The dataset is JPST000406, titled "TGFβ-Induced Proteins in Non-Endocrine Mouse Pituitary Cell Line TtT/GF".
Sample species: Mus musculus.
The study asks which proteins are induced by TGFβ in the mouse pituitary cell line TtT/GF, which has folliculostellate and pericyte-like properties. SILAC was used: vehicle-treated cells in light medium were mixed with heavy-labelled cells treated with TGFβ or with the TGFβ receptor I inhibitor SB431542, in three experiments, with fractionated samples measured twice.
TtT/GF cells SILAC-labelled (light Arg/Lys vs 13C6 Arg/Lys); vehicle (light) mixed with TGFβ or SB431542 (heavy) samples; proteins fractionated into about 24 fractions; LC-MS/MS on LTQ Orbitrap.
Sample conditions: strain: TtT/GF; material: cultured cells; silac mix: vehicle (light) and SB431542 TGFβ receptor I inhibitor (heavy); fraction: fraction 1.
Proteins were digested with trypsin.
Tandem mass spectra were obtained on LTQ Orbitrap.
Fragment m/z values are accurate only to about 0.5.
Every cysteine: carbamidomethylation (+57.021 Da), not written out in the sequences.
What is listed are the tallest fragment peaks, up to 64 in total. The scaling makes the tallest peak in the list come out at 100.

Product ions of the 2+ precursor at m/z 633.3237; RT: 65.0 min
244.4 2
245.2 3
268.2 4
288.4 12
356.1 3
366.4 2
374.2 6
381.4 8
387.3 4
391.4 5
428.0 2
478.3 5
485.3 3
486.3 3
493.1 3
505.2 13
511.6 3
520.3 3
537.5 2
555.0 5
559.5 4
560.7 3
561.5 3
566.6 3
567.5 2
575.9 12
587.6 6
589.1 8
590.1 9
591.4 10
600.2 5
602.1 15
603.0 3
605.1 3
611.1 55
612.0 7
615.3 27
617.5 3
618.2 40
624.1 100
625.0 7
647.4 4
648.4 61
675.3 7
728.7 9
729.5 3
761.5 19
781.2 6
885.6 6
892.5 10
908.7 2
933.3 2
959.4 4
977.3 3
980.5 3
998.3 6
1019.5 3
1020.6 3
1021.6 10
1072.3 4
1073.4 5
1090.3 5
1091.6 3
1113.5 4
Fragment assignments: 268.2 [y2] | 591.4 [y5] | 648.4 [y6] | 761.5 [y7] | 892.5 [y8] | 1021.6 [y9] | 575.9 [y10++] | 245.2 [b2] | 374.2 [b3] | 505.2 [b4] | 618.2 [b5] | 675.3 [b6] | 1113.5 [b10] | 356.1 [b3-H2O] | 600.2 [b5-H2O] | 980.5 [b9-H2O] | 381.4 [y3 or y7++] | 624.1 [p-H2O++]
What it could be:
* DEEMIGPILDK[Label:13C(6)] (very high)
Chemical formula: C48[13C]6H90N12O20S; Precursor error: +1.0 ppm; Intensity explained: 53%; Protein: Obg-like ATPase 1 (Ola1, Q9CZ30); Protein positions: 156-166; Neutral mass: 1264.633 Da